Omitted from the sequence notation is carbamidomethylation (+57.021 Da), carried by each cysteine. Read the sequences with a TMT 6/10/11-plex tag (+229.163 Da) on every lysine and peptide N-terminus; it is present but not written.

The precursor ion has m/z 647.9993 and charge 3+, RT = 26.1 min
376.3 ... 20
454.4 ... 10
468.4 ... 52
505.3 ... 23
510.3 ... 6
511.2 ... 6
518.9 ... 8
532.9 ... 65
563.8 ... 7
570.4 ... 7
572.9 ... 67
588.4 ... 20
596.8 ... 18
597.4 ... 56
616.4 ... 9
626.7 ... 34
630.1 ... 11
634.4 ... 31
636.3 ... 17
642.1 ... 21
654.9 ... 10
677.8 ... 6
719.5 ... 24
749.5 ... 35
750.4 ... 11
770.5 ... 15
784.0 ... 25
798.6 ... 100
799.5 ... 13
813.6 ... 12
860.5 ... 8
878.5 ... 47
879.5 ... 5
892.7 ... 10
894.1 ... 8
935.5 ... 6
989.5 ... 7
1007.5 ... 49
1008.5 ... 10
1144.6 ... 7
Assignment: SPSSPIHEEDEEK, 0.99
Modifications: only the fixed ones
Calculated mass: 1940.9733 Da
Precursor mass error: +1.4 ppm
Cleavages seen: 10 of 12
Protein match: E3 ubiquitin-protein ligase MGRN1 (MGRN1, O60291)
Location: 457-469
Taxon: Homo sapiens
Neutral mass: 1940.976 Da
Residues whose order the peaks leave open: P5-I6
Fragment annotation:
798.6	b6
572.9	y7²⁺
532.9	b8²⁺
597.4	b9²⁺
468.4	b7²⁺
1007.5	y6
878.5	y5
749.5	y4
634.4	y3
784.0	b12²⁺
719.5	b11²⁺
505.3	y2
642.1	prec-H2O³⁺
376.3	y1
588.4	b4
799.5	b6 M+1
813.6	y12²⁺
750.4	y4 M+1
1008.5	y6 M+1
654.9	b10²⁺
616.4	y3-H2O
860.5	y5-H2O
570.4	b4-H2O
563.8	y7-H2O²⁺
989.5	y6-H2O
1144.6	y7
677.8	y9²⁺
935.5	b7
510.3	y11³⁺
879.5	y5 M+1

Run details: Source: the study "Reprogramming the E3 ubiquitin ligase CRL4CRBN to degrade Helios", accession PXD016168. Sampled organism(s): Homo sapiens. The sample: run type: fraction series; strain: Jurkat; material: cells; health: T-cell acute lymphoblastic leukemia cell line; time: 4 hours; tmt channels: vehicle (DMSO) x3, ALV1 1 µM, ALV2 1 µM; fraction: 23. Digested with trypsin. Instrument used: Orbitrap Fusion Lumos. Fragmentation used: CID. Fragments were measured at unit resolution, so match them within 0.5 m/z.